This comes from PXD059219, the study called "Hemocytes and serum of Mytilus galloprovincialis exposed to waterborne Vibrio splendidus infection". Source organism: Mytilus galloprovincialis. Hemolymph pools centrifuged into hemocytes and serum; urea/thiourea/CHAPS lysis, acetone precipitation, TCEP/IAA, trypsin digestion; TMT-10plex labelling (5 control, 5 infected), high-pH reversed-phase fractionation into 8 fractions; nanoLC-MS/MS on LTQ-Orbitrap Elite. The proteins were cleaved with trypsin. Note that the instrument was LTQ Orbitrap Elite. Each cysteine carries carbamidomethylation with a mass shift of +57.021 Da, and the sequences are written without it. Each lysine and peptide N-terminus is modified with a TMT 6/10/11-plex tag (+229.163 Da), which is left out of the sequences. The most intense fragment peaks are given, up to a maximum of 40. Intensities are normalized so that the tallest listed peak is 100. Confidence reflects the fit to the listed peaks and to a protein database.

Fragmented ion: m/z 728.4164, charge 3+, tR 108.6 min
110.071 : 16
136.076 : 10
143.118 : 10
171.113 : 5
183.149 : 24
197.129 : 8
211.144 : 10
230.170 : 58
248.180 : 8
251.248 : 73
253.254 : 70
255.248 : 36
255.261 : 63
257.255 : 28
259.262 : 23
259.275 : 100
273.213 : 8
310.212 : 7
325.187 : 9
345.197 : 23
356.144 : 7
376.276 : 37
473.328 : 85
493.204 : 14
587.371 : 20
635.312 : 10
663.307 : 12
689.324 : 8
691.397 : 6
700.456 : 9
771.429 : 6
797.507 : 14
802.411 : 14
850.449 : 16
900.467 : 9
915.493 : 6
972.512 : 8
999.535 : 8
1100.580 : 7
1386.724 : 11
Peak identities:
136.076,imm(Y)
230.170,whole tag
376.276,y1
771.429,y4
900.467,y5
999.535,y6
1100.580,y7
Call: NGIKPDTVETMYK
Certainty: 90%
Other possibilities: none close
PTMs: only the fixed ones
Molecular formula: C89[13C]12H166N19[15N]3O28S
Calculated monoisotopic mass: 2182.2276 Da
Share of listed intensity explained: 15%
Cleavages seen: 5 of 12
Precursor neutral mass: 2182.227 Da